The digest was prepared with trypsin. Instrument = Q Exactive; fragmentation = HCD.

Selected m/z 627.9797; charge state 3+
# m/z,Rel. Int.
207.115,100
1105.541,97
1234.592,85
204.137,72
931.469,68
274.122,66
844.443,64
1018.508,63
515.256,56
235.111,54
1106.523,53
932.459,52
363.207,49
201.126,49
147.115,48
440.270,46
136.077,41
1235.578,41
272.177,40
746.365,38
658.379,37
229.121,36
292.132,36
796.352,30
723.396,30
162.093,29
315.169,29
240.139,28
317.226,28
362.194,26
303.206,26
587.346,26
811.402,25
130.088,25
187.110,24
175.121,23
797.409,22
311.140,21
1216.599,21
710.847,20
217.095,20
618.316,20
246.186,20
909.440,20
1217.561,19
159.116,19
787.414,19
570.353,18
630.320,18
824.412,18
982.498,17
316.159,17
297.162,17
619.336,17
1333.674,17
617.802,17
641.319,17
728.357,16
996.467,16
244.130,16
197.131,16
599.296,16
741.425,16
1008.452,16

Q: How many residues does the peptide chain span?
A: A total of 19 residues.

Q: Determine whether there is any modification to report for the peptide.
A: No, none.

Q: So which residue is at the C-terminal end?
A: Lysine (K)

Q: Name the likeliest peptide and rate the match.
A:
* FSGVASVESSSGEAFHVGK (confident)

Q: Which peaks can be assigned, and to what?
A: y1-NH3 (130.088), y1 (147.115), y2-NH3 (187.110), int(VE-CO) (201.126), y2 (204.137), a2 (207.115), int(VE) (229.121), b2 (235.111), b3-H2O (274.122), b3 (292.132), y3 (303.206), int(SGVA) (315.169), y4 (440.270), y12(2+) (617.802), y6 (658.379), y14(2+) (710.847), y15(2+) (746.365), y7 (787.414), y17(2+) (824.412), y8 (844.443), y9 (931.469), y10 (1018.508), y11 (1105.541), y12-NH3 (1217.561), y12 (1234.592)

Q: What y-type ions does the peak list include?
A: y1, y2, y3, y4, y6, y7, y8, y9, y10, y11, y12, y14, y15 and y17.